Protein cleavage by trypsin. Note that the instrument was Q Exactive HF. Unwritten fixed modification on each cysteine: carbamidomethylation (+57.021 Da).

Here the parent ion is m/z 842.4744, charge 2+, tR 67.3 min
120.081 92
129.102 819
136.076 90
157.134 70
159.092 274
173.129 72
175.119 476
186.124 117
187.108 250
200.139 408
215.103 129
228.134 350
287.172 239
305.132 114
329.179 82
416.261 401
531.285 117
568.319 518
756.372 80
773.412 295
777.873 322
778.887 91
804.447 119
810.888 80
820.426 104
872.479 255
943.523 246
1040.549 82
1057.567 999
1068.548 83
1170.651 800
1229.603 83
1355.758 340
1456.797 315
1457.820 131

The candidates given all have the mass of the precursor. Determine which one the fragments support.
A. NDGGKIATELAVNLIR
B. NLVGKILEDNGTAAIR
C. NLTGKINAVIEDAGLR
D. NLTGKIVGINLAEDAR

Candidate C, NLTGKINAVIEDAGLR. For the b and y ions, the match counts are 1 for A, 3 for B, 12 for C and 7 for D.

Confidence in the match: 0.99
Ions assigned: 175.119 = y1 | 416.261 = y4 | 531.285 = y5 | 773.412 = y7 | 872.479 = y8 | 943.523 = y9 | 1057.567 = y10 | 1170.651 = y11 | 1355.758 = y13 | 1456.797 = y14 | 228.134 = b2 | 329.179 = b3 | 1040.549 = y10-NH3 | 568.319 = b11-H2O++ | 200.139 = a2 | 186.124 = int(GK) | 287.172 = int(TGK)